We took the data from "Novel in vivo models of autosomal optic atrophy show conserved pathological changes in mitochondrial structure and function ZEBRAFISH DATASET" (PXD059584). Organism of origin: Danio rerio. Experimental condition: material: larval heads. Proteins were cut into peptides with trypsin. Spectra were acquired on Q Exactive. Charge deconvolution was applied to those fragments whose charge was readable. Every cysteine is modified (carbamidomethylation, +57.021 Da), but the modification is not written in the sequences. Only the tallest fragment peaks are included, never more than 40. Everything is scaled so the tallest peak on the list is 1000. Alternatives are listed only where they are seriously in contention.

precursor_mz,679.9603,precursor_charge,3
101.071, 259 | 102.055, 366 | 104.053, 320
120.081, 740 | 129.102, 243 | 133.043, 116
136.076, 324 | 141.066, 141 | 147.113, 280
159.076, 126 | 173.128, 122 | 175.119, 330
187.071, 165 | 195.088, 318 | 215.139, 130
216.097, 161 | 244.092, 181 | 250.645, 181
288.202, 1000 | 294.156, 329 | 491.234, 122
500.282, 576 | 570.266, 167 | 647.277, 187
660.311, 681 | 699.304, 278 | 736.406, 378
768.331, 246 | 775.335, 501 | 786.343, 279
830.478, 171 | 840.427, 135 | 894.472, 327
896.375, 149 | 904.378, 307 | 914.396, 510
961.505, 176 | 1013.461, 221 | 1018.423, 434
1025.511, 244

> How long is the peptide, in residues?
It contains 18 residues.

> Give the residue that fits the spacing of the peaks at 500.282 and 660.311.
The difference is 160.029, which corresponds to cysteine (C) with carbamidomethylation, residue mass 160.031.

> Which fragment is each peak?
  175.119 y1
  288.202 y2
  500.282 y4
  250.645 y4^2
  660.311 y5
  775.335 y6
  904.378 y7
  1018.423 y8
  187.071 b2
  647.277 b7
  159.076 a2
  216.097 internal NE-CO
  244.092 internal NE
  101.071 imm Q
  102.055 imm E
  104.053 imm M
  120.081 imm F
  133.043 imm C(cam)

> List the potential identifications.
ADFGGQAMELNEDCPDLR, 0.99

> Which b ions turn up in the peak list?
b2 and b7.